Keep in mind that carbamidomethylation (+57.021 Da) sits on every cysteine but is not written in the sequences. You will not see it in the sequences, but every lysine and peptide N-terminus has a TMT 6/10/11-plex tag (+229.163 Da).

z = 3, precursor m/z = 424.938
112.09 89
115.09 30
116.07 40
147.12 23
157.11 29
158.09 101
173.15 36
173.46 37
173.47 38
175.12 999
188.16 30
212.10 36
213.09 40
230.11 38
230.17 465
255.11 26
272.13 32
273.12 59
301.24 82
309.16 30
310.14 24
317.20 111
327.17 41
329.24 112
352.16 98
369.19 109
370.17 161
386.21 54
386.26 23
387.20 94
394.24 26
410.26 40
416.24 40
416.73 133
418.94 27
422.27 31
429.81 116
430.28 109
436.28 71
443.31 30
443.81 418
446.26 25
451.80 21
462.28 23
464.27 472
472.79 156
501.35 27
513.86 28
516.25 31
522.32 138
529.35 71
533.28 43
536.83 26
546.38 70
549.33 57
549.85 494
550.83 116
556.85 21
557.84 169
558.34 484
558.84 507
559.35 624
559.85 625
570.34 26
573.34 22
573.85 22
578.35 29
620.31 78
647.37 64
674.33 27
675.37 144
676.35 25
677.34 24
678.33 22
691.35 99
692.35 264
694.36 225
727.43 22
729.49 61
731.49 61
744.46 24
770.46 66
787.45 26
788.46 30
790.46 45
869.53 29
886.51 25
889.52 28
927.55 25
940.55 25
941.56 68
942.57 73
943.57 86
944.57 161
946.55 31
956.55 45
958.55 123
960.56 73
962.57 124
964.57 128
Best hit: VTVKPDR (confident, 99%)
Modifications: only the fixed ones
Cleavages seen: 5 of 6
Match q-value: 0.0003
Protein: Large ribosomal subunit protein uL11m (CTHT_0031410, G0S4L3)
Position in protein: 65-71
Species: Chaetomium thermophilum
Neutral mass: 1271.792 Da
Order not fixed by the main ion series: P5-D6
Fragment assignments: 112.09 imm. R-NH3, 157.11 y1-H2O, 158.09 y1-NH3, 175.12 y1, 230.17 cleaved tag, 272.13 y2-H2O, 273.12 y2-NH3, 301.24 a1, 329.24 b1, 369.19 y3-H2O, 370.17 y3-NH3, 387.20 y3, 418.94 p-H2O+++, 422.27 y5++, 430.28 b2, 443.81 b4++, 472.79 y6++, 529.35 b3, 549.85 b6++, 570.34 int. KPD, 727.43 y4-NH3, 744.46 y4, 927.55 y6-NH3, 944.57 y6

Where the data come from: The analysed material came from Thermochaetoides thermophila. Protein cleavage by trypsin. Spectra from Q Exactive Plus, fragmentation method HCD.